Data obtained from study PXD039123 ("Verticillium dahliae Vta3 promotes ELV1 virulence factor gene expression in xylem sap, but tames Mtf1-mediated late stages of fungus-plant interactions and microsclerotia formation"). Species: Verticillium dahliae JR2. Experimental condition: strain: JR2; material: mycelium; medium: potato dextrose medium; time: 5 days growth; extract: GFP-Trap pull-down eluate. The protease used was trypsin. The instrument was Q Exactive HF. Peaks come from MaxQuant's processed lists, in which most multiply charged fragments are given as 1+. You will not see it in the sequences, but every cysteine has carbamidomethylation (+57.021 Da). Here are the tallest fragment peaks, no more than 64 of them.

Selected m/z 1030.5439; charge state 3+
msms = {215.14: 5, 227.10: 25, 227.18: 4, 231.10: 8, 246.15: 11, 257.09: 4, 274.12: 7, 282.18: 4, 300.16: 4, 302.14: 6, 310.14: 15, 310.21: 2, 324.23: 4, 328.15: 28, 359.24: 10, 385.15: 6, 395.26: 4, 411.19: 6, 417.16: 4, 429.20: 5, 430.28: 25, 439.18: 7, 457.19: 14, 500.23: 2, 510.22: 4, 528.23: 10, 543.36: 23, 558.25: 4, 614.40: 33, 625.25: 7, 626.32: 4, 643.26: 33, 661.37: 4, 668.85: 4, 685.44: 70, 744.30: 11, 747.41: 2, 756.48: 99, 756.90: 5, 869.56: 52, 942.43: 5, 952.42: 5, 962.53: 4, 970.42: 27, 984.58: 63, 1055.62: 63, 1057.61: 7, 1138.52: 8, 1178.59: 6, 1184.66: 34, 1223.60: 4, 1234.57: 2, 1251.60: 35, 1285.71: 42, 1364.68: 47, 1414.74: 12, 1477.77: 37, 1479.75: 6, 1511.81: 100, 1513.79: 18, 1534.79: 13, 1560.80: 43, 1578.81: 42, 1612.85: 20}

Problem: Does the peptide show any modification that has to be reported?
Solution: Modifications to report: none.

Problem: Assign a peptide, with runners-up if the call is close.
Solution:
#1 WSETSLEHPALIITPETEADIAAAIAIAR 99%

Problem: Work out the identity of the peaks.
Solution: 1511.81 y(15) | 756.48 y(8) | 685.44 y(7) | 984.58 y(10) | 1055.62 y(11) | 869.56 y(9) | 1364.68 b(12) | 1560.80 b(14)-H2O | 1285.71 y(13) | 1578.81 b(14) | 1477.77 b(13) | 1251.60 b(11) | 1184.66 y(12) | 643.26 int(PETEAD) | 614.40 y(6) | 328.15 int(TPE) | 970.42 b(8) | 430.28 y(4) | 227.10 int(PE) | 543.36 y(5) | 1612.85 y(16) | 310.14 int(TPE-H2O) | 457.19 int(PETE) | 1414.74 y(14) | 246.15 y(2) | 359.24 y(3) | 528.23 int(PETEA) | 1138.52 b(10) | 231.10 int(ET) | 274.12 b(2) | 302.14 int(TEA) | 385.15 b(3)-H2O | 429.20 int(TPET) | 215.14 int(IT) | 942.43 a(8) | 952.42 b(8)-H2O | 417.16 int(TEAD) | 227.18 int(LI) | 300.16 int(ADI) | 282.18 int(PAL) | 395.26 int(PALI) | 747.41 y(15)-H2O^2+